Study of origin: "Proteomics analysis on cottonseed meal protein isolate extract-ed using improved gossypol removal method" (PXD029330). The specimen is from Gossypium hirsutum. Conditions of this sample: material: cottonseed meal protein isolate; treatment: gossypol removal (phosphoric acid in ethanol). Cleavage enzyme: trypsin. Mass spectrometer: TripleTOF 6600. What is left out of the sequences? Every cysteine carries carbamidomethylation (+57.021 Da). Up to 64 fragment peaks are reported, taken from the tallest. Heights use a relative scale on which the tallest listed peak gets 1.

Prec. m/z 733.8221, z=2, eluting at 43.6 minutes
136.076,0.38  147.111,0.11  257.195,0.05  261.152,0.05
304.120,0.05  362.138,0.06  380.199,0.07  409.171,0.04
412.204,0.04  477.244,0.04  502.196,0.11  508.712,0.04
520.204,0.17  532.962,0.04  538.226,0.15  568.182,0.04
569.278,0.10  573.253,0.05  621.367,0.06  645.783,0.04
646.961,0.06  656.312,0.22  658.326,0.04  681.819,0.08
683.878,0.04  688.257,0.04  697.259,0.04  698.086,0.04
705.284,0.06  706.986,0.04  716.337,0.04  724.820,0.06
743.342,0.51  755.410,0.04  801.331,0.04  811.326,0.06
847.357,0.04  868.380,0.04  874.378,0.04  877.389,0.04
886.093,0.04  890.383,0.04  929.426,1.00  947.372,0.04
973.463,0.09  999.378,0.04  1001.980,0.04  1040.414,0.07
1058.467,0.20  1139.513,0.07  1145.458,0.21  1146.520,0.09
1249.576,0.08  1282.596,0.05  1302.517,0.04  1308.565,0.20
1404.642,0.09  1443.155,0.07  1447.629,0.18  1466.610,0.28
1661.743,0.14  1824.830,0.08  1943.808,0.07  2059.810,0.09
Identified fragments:
m/z 147.111: y1 +K
m/z 569.278: y4 +CVY
m/z 656.312: y5 +S
m/z 743.342: y6 +S
m/z 929.426: y7 +W
m/z 1058.467: y8 +E
m/z 573.253: y9^2 +S
m/z 1308.565: y10 +Y
m/z 409.171: b4
m/z 811.326: b7 +EWS
m/z 645.783: y10-H2O^2
m/z 520.204: b5-H2O
m/z 1302.517: b11-H2O
m/z 724.820: prec-H2O^2
m/z 136.076: immonium Y
Sequence: GTYSEWSSCVYK, probable
Modified residues: only the fixed ones
Formula: C65H91N15O22S
Error: +7.7 ppm
Matched intensity: 48%
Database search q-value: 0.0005
Observed mass: 1465.630 Da